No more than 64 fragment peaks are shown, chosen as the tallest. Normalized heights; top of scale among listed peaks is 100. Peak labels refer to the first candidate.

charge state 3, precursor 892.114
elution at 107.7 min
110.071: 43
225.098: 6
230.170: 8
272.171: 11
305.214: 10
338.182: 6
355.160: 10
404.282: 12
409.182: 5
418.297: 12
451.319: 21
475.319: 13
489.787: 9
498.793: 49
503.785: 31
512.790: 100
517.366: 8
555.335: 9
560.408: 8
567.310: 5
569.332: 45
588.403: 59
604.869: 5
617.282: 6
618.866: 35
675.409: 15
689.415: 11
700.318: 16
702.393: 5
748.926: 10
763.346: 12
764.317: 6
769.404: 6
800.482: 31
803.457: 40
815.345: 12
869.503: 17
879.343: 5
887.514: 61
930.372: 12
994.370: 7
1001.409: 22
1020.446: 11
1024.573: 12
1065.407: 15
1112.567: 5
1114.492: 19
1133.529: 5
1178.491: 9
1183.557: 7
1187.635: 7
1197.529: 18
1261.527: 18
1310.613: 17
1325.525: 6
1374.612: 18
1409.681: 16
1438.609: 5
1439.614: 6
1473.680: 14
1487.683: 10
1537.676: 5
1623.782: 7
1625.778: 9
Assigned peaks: imm(H) (110.071), int(SH) (225.098), y(2) (272.171), tag ion (305.214), int(SHI) (338.182), b(1) (418.297), b(2) (475.319), b(7)-H2O++ (503.785), b(7)++ (512.790), a(3) (560.408), b(8)++ (569.332), b(3) (588.403), y(5) (617.282), b(9)++ (618.866), b(10)++ (675.409), y(6)-CH4SO (700.318), b(11)++ (748.926), y(6) (764.317), b(5) (800.482), y(7)-CH4SO (815.345), b(6)-H2O (869.503), y(7) (879.343), b(6) (887.514), y(8)-CH4SO (930.372), y(8) (994.370), y(9)-CH4SO (1001.409), b(7) (1024.573), y(9) (1065.407), y(10)-CH4SO (1114.492), y(10) (1178.491), y(11)-CH4SO (1261.527), y(11) (1325.525), y(12)-CH4SO (1374.612), y(12) (1438.609), y(12) isotope (1439.614), y(13)-CH4SO (1473.680), y(13) (1537.676)
Proposed peptides:
  [TMTpro]-LGIPDSHIVLM[Oxidation]LADDM[Oxidation]AC[Carbamidomethyl]NPR	high
Modified residues: a TMTpro tag on the N-terminus, oxidation on M11, oxidation on M16 and carbamidomethylation on C18
Calculated mass: 2673.3249 Da
Intensity explained: 69%
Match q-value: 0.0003
From protein: GPI-anchor transamidase (PIGK, Q92643)
Protein's organism: Homo sapiens

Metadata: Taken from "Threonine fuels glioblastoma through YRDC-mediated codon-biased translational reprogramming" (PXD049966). Organism(s): Homo sapiens. The proteins underwent trypsin digestion. Spectra were recorded on Orbitrap Fusion Lumos using HCD fragmentation.